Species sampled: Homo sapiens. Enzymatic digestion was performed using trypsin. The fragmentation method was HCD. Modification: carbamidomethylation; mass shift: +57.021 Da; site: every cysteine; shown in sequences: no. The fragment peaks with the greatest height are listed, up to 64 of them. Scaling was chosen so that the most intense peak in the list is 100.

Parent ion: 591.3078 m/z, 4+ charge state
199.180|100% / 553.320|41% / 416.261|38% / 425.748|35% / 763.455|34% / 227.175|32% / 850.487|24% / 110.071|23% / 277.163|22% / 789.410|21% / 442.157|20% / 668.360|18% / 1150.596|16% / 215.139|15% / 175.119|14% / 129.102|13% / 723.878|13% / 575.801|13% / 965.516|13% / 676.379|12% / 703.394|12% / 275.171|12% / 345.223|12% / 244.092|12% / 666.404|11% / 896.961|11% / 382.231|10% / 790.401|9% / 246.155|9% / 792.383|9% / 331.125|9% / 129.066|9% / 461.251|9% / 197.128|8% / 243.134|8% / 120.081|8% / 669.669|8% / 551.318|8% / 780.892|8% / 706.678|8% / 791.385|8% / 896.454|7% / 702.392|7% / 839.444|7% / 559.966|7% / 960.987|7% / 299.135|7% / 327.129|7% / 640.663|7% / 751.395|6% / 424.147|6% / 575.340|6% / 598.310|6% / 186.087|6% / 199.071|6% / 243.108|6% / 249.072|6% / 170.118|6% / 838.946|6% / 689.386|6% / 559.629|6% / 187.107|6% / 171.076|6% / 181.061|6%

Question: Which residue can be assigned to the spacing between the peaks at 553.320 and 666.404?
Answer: The match is leucine or isoleucine (L/I): gap 113.084, residue mass 113.084.

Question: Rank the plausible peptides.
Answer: LLESGADVNQGKGQDSPLHAVAR, probability 99%

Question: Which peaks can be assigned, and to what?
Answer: y1 +R at 175.119 | y2 +A at 246.155 | y3 +V at 345.223 | y4 +A at 416.261 | y5 +H at 553.320 | y5(2+) at 277.163 | y6 +L at 666.404 | y7 +P at 763.455 | y7(2+) at 382.231 | y8 +S at 850.487 | y8(2+) at 425.748 | y9 +D at 965.516 | y11 +GQ at 1150.596 | y11(2+) at 575.801 | y13(2+) +GK at 668.360 | y15(2+) +NQ at 789.410 | y16(2+) +V at 838.946 | y16(3+) at 559.629 | y17(2+) +D at 896.454 | y19(3+) +GA at 640.663 | y20(3+) +S at 669.669 | b2 +LL at 227.175 | y14-NH3(2+) at 723.878 | y15-NH3(2+) at 780.892 | b16-H2O(2+) at 791.385 | a2 at 199.180 | int. GA at 129.066 | int. QG at 186.087 | int. LE-CO at 215.139 | int. NQ at 243.108 | int. LE at 243.134 | int. QD at 244.092 | int. QDS at 331.125 | imm. H at 110.071 | y16(3+) isotope at 559.966 | y16(2+) isotope at 839.444 | y17(2+) isotope at 896.961